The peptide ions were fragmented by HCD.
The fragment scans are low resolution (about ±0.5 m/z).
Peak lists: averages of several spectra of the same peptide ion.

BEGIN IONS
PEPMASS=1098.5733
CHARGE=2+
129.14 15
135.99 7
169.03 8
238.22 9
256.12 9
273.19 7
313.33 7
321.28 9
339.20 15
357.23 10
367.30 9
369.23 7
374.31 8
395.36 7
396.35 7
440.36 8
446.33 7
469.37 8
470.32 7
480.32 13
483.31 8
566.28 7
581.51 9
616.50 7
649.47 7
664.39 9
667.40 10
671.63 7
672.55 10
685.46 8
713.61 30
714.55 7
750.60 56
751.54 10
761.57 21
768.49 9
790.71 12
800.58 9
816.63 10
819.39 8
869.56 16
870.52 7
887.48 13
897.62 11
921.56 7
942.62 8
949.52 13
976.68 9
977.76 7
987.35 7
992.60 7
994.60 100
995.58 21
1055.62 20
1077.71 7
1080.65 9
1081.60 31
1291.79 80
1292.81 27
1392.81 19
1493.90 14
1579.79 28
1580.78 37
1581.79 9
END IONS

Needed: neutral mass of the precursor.
It comes to 2195.132 Da, via (m/z − 1.00728) × 2.

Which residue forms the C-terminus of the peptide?
Lysine, written K.

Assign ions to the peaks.
y6 at 616.50, y7 at 713.61, y8 at 800.58, y9 at 897.62, y10 at 994.60, y11 at 1081.60, y13 at 1291.79, y14 at 1392.81, y15 at 1493.90, y19 2+ at 942.62, b17 at 1580.78, y1-H2O at 129.14, y10-H2O at 976.68, b6-H2O at 483.31, b8-H2O at 685.46, b10-H2O at 887.48, y7 M+1 at 714.55, y10-H2O M+1 at 977.76, y10 M+1 at 995.58, y13 M+1 at 1292.81, b17 M+1 at 1581.79

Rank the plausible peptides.
GSPASTTTTTPLSPPSPGVEIAK
Reliability: secure, 99%

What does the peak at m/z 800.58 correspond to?
That's y8 at m/z 800.58, in other words the last 8 residues (SPGVEIAK), charge 1+.

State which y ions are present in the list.
y6, y7, y8, y9, y10, y11, y13, y14, y15 and y19.

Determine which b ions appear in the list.
b17.

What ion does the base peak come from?
The signal at m/z 994.60 corresponds to y10, namely the last 10 residues (PPSPGVEIAK), charge 1+.